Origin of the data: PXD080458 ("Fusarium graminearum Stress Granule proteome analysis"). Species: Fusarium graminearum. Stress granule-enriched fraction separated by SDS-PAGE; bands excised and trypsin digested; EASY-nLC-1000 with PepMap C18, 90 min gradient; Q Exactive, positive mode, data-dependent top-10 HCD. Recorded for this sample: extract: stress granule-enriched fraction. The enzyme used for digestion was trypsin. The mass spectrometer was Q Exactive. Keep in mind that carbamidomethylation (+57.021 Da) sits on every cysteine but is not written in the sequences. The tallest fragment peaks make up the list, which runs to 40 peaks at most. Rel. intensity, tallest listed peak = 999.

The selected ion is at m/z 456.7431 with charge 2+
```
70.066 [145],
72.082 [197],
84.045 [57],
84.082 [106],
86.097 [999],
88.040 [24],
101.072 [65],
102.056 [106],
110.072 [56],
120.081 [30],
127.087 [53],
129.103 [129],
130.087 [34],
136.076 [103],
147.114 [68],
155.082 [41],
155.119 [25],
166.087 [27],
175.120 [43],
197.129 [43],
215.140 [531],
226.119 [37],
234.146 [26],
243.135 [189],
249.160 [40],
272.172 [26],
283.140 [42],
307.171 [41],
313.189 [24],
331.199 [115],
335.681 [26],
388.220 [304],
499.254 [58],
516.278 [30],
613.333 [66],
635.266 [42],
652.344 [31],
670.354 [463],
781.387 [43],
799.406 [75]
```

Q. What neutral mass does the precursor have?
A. 911.472 Da = 2 × (m/z − 1.00728).

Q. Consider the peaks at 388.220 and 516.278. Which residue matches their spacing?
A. A gap of 128.058 fits glutamine (Q), residue mass 128.059.

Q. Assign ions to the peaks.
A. y1 = 147.114, y2 = 234.146, y3 = 331.199, y4 = 388.220, y5 = 516.278, y6 = 613.333, y6++ = 307.171, y7 = 670.354, y7++ = 335.681, b2 = 243.135, y1-H2O = 129.103, y1-NH3 = 130.087, y3-H2O = 313.189, y5-NH3 = 499.254, y7-H2O = 652.344, y8-H2O = 781.387, a2 = 215.140, GP-CO internal = 127.087, GP internal = 155.082, PQ internal = 226.119, GPQ internal = 283.140, P immonium = 70.066, E-H2O immonium = 84.045, K-NH3 immonium = 84.082, L/I immonium = 86.097, Q immonium = 101.072, E immonium = 102.056

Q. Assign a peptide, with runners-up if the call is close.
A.
  LEGPQGPSK - near certain

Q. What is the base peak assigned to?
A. The m/z 86.097 peak is L/I immonium, meaning the immonium ion of leucine or isoleucine.

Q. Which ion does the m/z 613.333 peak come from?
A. The ion y6 gives the peak at m/z 613.333; it corresponds to the last 6 residues (PQGPSK), charge 1+.

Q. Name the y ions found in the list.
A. y1, y2, y3, y4, y5, y6 and y7.

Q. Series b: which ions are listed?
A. b2.